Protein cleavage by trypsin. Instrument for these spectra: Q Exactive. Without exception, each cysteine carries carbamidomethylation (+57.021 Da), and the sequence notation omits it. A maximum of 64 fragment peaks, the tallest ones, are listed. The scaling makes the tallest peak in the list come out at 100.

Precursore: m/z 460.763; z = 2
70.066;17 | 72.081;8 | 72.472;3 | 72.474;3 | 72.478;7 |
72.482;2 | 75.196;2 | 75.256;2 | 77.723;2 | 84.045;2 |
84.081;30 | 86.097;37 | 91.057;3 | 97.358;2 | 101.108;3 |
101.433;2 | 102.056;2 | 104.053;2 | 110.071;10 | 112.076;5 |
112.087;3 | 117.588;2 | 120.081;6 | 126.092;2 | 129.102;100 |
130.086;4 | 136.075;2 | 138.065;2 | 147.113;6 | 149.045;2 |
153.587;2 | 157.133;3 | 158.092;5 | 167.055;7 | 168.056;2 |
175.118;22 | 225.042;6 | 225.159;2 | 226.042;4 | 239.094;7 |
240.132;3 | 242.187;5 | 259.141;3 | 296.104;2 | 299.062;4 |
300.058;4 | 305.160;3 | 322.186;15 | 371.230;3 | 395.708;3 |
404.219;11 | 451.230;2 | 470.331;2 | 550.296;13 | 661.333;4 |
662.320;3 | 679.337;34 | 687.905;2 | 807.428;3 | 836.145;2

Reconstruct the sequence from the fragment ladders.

Precursor m/z 460.763, charge 2+, neutral mass 919.511 Da.

y ions: C-terminus first, starting mass water plus a proton (19.018):
y1 175.118: +156.100 = R
y2 322.186: +147.068 = F
y3 451.230: +129.044 = E
y4 550.296: +99.066 = V
y5 679.337: +129.041 = E
y6 807.428: +128.091 = K
From the final y ion to the full peptide (MH+): 113.09 = L/I

b series, read from the N-terminus, beginning at a proton (1.007):
b2 242.187: +241.180 = a gap that may be K + L/I (this step gives no order)
b3 371.230: +129.043 = E

The spectrum matches LKEVEFR, whose calculated mass is 919.513 Da. Caveat: nothing in these steps tells L from I.

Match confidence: 99%
Peak labels: 72.081 is Imm-V | 84.045 is Imm-E-H2O | 84.081 is Imm-K-NH3 | 86.097 is Imm-L/I | 101.108 is Imm-K | 102.056 is Imm-E | 112.087 is Imm-R-NH3 | 120.081 is Imm-F | 158.092 is y1-NH3+ | 175.118 is y1+ | 225.159 is b2-NH3+ | 242.187 is b2+ | 305.160 is y2-NH3+ | 322.186 is y2+ | 371.230 is b3+ | 395.708 is y6-NH3++ | 404.219 is y6++ | 451.230 is y3+ | 550.296 is y4+ | 661.333 is y5-H2O+ | 679.337 is y5+ | 807.428 is y6+